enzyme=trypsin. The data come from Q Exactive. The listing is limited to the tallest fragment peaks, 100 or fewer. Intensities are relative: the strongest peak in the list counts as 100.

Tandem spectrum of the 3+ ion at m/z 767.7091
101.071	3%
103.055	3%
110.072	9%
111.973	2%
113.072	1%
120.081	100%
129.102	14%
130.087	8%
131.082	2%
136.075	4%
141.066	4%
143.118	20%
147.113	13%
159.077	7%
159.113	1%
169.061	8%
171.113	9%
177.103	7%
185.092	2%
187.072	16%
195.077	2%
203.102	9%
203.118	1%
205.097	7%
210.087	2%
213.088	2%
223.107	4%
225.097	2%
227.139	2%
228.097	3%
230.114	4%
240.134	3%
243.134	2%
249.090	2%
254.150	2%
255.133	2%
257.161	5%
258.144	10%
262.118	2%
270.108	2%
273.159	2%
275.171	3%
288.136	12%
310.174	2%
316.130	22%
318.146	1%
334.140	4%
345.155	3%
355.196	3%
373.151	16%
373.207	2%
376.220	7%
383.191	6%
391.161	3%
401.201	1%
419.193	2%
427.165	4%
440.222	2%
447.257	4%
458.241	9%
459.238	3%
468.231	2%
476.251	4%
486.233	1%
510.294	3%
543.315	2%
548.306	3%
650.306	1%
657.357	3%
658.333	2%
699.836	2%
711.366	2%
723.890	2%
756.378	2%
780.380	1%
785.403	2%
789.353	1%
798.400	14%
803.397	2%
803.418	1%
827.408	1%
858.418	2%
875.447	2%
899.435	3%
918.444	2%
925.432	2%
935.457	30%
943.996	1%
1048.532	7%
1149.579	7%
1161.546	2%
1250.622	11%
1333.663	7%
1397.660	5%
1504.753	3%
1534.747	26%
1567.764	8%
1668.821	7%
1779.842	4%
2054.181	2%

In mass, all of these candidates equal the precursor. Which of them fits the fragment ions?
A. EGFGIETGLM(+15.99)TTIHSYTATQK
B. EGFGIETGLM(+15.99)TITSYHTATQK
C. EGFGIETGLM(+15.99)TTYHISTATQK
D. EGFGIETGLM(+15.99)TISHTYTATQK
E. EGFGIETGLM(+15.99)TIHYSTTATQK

A.

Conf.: confident
Marked peaks: {"imm Q": 101.071, "imm H": 110.072, "imm F": 120.081, "y1-18": 129.102, "y1-17": 130.087, "imm Y": 136.075, "int(GI-28)": 143.118, "y1": 147.113, "a2": 159.077, "b2-18": 169.061, "int(GI)": 171.113, "int(GF-28)": 177.103, "int(TT-18)": 185.092, "b2": 187.072, "int(TT)": 203.102, "int(GF)": 205.097, "int(HS)": 225.097, "int(TQ)": 230.114, "int(IE)": 243.134, "int(M(+15.99)T)": 249.090, "y2-18": 257.161, "y2-17": 258.144, "int(GFG)": 262.118, "y2": 275.171, "b3-18": 316.130, "int(GLM(+15.99))": 318.146, "b3": 334.140, "b4-18": 373.151, "y3": 376.220, "b4": 391.161, "int(GIET)": 401.201, "int(TGLM(+15.99))": 419.193, "y4": 447.257, "y8^2+": 468.231, "b5-18": 486.233, "y5": 548.306, "y6": 711.366, "y7-18": 780.380, "y7": 798.400, "y16^2+": 899.435, "y8-17": 918.444, "y8": 935.457, "y9": 1048.532, "y10": 1149.579, "y11": 1250.622, "y12": 1397.660, "y14": 1567.764, "y15": 1668.821, "y16-18": 1779.842}